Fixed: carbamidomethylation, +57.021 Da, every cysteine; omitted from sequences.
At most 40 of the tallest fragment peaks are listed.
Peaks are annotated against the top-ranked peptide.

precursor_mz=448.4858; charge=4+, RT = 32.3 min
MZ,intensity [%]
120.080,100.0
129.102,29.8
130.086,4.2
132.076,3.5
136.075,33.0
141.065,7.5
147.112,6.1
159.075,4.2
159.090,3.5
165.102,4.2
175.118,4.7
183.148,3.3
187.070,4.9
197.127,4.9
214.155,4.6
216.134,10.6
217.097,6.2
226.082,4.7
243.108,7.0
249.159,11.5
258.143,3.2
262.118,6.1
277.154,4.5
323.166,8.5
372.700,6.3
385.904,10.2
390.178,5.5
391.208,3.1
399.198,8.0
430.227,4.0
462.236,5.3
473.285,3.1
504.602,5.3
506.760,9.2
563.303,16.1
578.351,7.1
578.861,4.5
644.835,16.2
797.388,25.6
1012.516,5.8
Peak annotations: 147.112 = y(1) | 462.236 = y(3) | 797.388 = y(6) | 399.198 = y(6)++ | 1012.516 = y(8) | 506.760 = y(8)++ | 563.303 = y(9)++ | 644.835 = y(10)++ | 430.227 = y(10)+++ | 262.118 = b(2) | 390.178 = b(3) | 129.102 = y(1)-H2O | 130.086 = y(1)-NH3 | 258.143 = y(2)-H2O | 216.134 = int(SK) | 243.108 = int(NQ) | 249.159 = int(IY-CO) | 277.154 = int(IY) | 120.080 = imm(F) | 136.075 = imm(Y) | 159.090 = imm(W)
Leading candidate: FNQIYLSKPTHWEK
ID confidence: almost certain, 99%
Formula: C85H123N21O22
Calculated mass: 1789.9152 Da
Bonds covered: 8 of 13
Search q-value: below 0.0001
Observed mass: 1789.914 Da

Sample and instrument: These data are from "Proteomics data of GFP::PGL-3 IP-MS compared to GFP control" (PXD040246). Sample source (organism): Caenorhabditis elegans. The sample: material: embryos; treatment: heat stress (26 °C); extract: GFP-Trap immunoprecipitation. Enzyme: trypsin. Spectra were recorded on Orbitrap Exploris 480 using HCD fragmentation.